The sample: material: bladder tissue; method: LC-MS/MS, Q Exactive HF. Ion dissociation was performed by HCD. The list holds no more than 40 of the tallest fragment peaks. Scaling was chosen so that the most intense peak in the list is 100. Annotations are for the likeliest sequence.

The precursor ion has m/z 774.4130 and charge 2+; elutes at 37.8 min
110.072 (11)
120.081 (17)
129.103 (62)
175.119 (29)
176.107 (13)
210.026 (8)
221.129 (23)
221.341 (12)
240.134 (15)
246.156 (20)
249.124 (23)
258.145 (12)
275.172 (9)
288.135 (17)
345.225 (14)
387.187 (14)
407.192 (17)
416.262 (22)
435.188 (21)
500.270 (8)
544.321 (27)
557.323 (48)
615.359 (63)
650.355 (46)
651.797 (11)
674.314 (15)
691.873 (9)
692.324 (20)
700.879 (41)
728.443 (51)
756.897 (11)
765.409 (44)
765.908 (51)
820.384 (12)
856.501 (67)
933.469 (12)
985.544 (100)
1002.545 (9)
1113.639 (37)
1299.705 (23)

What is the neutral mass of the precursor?
Computed: 1546.811 Da. Method: (m/z − 1.00728) × 2.

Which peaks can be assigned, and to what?
Imm-F 120.081; y1 175.119; a2 221.129; internal EK-H2O 240.134; y2 246.156; b2 249.124; internal EK 258.145; b3-H2O 288.135; y3 345.225; internal EKE 387.187; a4 407.192; y4 416.262; b4 435.188; y5 544.321; y10++ 557.323; y6 615.359; y12++ 650.355; b6-H2O 674.314; y13-H2O++ 691.873; b6 692.324; y13++ 700.879; y7 728.443; prec-H2O++ 765.409; prec-NH3++ 765.908; b7 820.384; y8 856.501; b8 933.469; y9 985.544; y10 1113.639; y12 1299.705

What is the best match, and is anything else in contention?
FTGEKEQLAQAVAR
Match probability: 99%

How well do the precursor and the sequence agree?
Compared with the calculated m/z (774.4125), the error amounts to +0.7 ppm.

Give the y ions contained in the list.
y1, y2, y3, y4, y5, y6, y7, y8, y9, y10, y12 and y13.

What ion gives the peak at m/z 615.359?
Ion y6 is the peak at m/z 615.359: the last 6 residues (AQAVAR), charge 1+.

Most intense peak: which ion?
The peak at m/z 985.544 is the ion y9, which here means the last 9 residues (EQLAQAVAR), charge 1+.